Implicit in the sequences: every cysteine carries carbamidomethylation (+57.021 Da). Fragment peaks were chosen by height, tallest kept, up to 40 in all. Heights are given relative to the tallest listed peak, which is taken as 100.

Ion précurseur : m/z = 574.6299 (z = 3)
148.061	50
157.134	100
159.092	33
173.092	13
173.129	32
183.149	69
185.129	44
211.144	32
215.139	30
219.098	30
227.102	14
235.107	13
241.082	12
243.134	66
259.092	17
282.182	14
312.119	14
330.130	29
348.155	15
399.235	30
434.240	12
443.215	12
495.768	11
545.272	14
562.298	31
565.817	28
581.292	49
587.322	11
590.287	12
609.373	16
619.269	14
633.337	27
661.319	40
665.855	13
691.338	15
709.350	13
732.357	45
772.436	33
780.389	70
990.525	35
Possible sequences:
* ALEEAFAPIAQKAYAE: 99%
Molecular formula: C79H120N18O25 | Error: +0.4 ppm | Explained intensity: 76% | Bond coverage: 9 of 15 | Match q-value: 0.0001 | From protein: Chaperone protein DnaK (dnaK, Q2A328) | Protein's organism: Francisella tularensis | Measured neutral mass: 1720.868 Da
Peak assignments:
148.061	50 [y1]
157.134	100 [a2]
159.092	33 [unassigned]
173.092	13 [unassigned]
173.129	32 [unassigned]
183.149	69 [internal PI-CO]
185.129	44 [b2]
211.144	32 [internal PI]
215.139	30 [internal LE-CO]
219.098	30 [y2]
227.102	14 [unassigned]
235.107	13 [internal AY]
241.082	12 [internal EE-H2O]
243.134	66 [internal LE]
259.092	17 [internal EE]
282.182	14 [internal API]
312.119	14 [internal EEA-H2O]
330.130	29 [internal EEA]
348.155	15 [internal EAF]
399.235	30 [internal AQKA]
434.240	12 [internal KAYA]
443.215	12 [b4]
495.768	11 [y9++]
545.272	14 [unassigned]
562.298	31 [unassigned]
565.817	28 [unassigned]
581.292	49 [y5]
587.322	11 [unassigned]
590.287	12 [unassigned]
609.373	16 [internal PIAQKA]
619.269	14 [unassigned]
633.337	27 [unassigned]
661.319	40 [b6]
665.855	13 [unassigned]
691.338	15 [y6-H2O]
709.350	13 [y6]
732.357	45 [b7]
772.436	33 [unassigned]
780.389	70 [y7]
990.525	35 [y9]

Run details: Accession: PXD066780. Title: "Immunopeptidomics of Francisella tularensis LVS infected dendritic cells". The analysis was done without digesting the sample with a protease. The mass spectrometer was Q Exactive.